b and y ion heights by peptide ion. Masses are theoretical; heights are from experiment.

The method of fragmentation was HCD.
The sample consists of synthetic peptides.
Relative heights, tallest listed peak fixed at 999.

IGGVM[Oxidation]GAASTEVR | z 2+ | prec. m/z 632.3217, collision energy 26
171.113 60 b(2)
175.119 95 y(1)
228.134 272 b(3)
274.187 202 y(2)
327.203 246 b(4)
403.230 60 y(3)
469.224 423 y(9)^2+
474.238 183 b(5)
504.278 108 y(4)
518.758 160 y(10)^2+
531.260 26 b(6)
547.269 120 y(11)^2+
575.780 289 y(12)^2+
591.310 404 y(5)
602.297 81 b(7)
662.347 572 y(6)
673.334 52 b(8)
733.384 183 y(7)
760.366 9 b(9)
790.405 999 y(8)
861.413 4 b(10)
937.441 654 y(9)
990.456 17 b(11)
1036.509 14 y(10)
1089.525 10 b(12)
1093.531 35 y(11)
1150.552 85 y(12)

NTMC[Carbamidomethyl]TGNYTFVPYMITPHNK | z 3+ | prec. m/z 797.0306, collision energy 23
147.113 92 y(1)
216.098 315 b(2)
261.156 34 y(2)
347.138 104 b(3)
495.267 184 y(4)
507.169 34 b(4)
550.781 715 y(9)^2+
596.315 133 y(5)
600.316 102 y(10)^2+
608.217 25 b(5)
709.399 81 y(6)
724.374 53 y(12)^2+
840.440 103 y(7)
891.438 148 y(15)^2+
941.961 261 y(16)^2+
1003.503 95 y(8)
1021.977 404 y(17)^2+
1087.497 381 y(18)^2+
1100.556 999 y(9)
1190.460 100 b(10)
1199.624 44 y(10)
1289.529 108 b(11)

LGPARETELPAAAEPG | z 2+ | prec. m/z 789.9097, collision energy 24
171.113 2 b(2)
173.092 999 y(2)
268.166 1 b(3)
302.135 57 y(3)
339.203 3 b(4)
373.172 10 y(4)
427.722 3 b(8)^2+
444.209 11 y(5)
484.264 30 b(9)^2+
495.304 5 b(5)
515.246 3 y(6)
532.790 43 b(10)^2+
568.309 163 b(11)^2+
603.828 324 b(12)^2+
612.299 100 y(7)
624.346 6 b(6)
639.346 304 b(13)^2+
703.867 349 b(14)^2+
704.857 3 y(14)^2+
725.383 19 y(8)
725.394 19 b(7)
752.394 12 b(15)^2+
854.425 52 y(9)
854.437 52 b(8)
967.521 239 b(9)
1064.573 4 b(10)
1135.611 39 b(11)
1206.648 50 b(12)
1240.617 1 y(12)
1277.685 84 b(13)
1406.727 433 b(14)

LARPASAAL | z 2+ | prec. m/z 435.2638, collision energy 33
132.102 624 y(1)
185.128 22 b(2)
203.139 256 y(2)
298.679 27 b(6)^2+
334.198 46 b(7)^2+
341.230 146 b(3)
343.203 24 y(7)^2+
361.208 8 y(4)
369.716 25 b(8)^2+
509.319 42 b(5)
596.352 255 b(6)
667.389 999 b(7)
685.399 39 y(7)
738.426 615 b(8)
756.436 46 y(8)

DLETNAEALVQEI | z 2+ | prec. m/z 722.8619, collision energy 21
132.102 252 y(1)
229.118 264 b(2)
261.145 536 y(2)
358.161 306 b(3)
389.203 977 y(3)
459.209 130 b(4)
488.271 640 y(4)
573.251 115 b(5)
601.356 276 y(5)
644.289 433 b(6)
672.393 313 y(6)
773.331 333 b(7)
801.435 228 y(7)
844.368 402 b(8)
872.472 118 y(8)
957.452 999 b(9)
986.515 38 y(9)
1056.521 854 b(10)
1087.563 81 y(10)
1184.579 216 b(11)
1313.622 94 b(12)

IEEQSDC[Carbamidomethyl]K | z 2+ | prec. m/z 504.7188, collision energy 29
147.113 747 y(1)
243.134 665 b(2)
307.143 308 y(2)
509.202 241 y(4)
637.261 204 y(5)
766.304 953 y(6)
895.346 999 y(7)